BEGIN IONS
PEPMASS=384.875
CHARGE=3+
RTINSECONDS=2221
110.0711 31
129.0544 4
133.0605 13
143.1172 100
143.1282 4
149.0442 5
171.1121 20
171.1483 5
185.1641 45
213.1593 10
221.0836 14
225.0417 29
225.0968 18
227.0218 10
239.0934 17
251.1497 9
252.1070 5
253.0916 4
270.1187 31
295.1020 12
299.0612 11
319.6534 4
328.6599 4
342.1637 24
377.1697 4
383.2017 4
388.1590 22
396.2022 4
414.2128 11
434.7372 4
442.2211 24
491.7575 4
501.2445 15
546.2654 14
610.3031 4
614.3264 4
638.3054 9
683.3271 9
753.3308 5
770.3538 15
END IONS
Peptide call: AVVLSHYIHN 99%
Bonds covered: 8 of 9
Measured neutral mass: 1151.603 Da
Marked peaks:
143.1172 a(2)
185.1641 int(VL-CO)
110.0711 imm. H
270.1187 y(2)
342.1637 y(5)++
442.2211 y(7)++
388.1590 int(SHY)
171.1121 b(2)
225.0968 int(SH)
501.2445 int(LSHY)
770.3538 y(6)
546.2654 y(4)
133.0605 y(1)
414.2128 int(HYI)
213.1593 int(VL)
683.3271 y(5)
251.1497 int(IH)
753.3308 y(6)-NH3
252.1070 y(2)-H2O
383.2017 y(3)
377.1697 y(6)-NH3++
491.7575 y(8)++
253.0916 y(2)-NH3

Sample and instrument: The biological material was derived from Homo sapiens. The technique used to fragment the peptides was HCD.